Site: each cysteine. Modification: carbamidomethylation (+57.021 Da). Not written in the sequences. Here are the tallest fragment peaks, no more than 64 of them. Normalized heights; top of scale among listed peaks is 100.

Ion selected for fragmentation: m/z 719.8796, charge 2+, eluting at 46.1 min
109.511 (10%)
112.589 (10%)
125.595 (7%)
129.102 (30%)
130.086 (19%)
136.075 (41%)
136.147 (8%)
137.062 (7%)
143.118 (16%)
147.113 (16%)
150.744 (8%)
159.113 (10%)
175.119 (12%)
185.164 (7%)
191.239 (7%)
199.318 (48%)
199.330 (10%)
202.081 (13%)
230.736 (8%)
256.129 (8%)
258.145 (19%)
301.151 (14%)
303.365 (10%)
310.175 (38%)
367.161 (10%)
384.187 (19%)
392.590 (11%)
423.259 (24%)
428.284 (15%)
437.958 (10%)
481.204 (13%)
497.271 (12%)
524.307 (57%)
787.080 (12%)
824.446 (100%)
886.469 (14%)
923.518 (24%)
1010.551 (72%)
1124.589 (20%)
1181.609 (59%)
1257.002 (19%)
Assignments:
- y1 +K, 147.113
- y2 +Y, 310.175
- y3 +L, 423.259
- y4 +T, 524.307
- y7 +SNV, 824.446
- y8 +V, 923.518
- y9 +S, 1010.551
- y10 +N, 1124.589
- y11 +G, 1181.609
- b3 +SGL, 258.145
- y1-H2O, 129.102
- y1-NH3, 130.086
- y9-NH3^2, 497.271
- int NS, 202.081
- int NSV, 301.151
- immonium Y, 136.075
Top candidate: SGLGNSVSNVTLYK - high
Elemental formula: C62H103N17O22 | Monoisotopic mass: 1437.7464 Da | Explained intensity: 64% | Bonds covered: 9 of 13 | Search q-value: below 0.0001 | Species: Schistosoma mansoni | Precursor neutral mass: 1437.745 Da | Stretches of unproven order: S1-L3, S8-V10

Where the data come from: The sample was sourced from Schistosoma mansoni. Recorded for this sample: material: esophageal fragment of adult worm; time: adult, 45 days after mouse infection. Protein cleavage by trypsin. For these measurements the instrument was Q Exactive HF.